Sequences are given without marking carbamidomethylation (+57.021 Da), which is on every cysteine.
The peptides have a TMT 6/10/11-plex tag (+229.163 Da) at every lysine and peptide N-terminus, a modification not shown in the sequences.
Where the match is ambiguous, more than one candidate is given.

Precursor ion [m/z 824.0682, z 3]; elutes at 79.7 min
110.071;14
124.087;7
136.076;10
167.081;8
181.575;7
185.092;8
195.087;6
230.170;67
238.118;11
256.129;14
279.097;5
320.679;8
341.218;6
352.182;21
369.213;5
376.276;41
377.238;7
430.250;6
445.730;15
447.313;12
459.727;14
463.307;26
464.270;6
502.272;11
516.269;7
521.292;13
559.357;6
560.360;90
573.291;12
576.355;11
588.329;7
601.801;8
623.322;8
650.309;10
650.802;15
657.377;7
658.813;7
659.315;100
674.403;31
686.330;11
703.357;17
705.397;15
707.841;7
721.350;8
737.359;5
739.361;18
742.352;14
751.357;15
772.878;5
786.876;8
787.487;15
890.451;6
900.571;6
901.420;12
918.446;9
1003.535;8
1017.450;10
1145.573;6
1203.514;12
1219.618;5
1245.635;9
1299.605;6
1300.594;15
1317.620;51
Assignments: 376.276 y1, 447.313 y2, 576.355 y3, 705.397 y4, 377.238 b1, 464.270 b2, 521.292 b3, 739.361 b4, 1017.450 b6, 1203.514 b8, 721.350 b4-H2O, 110.071 Imm-H, 136.076 Imm-Y, 230.170 tag ion
Sequence: FSGW[+31.9898]YDADLSPAGHEEAK
Estimated confidence: 0.90
Mods: dioxidation on W4
Precursor error: -1.1 ppm
Share of listed intensity explained: 25%
Backbone bonds with an ion: 10 of 17
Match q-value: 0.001
Taxon: Mus musculus
Measured neutral mass: 2469.183 Da
Order not fixed by the main ion series: Y5-D6, A7-D8, L9-H14

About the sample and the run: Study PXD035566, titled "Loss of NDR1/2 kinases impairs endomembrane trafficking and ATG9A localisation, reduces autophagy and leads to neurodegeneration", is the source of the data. Species sampled: Mus musculus. Proteins were cut into peptides with trypsin. The instrument was Orbitrap Eclipse, and the fragmentation method was HCD.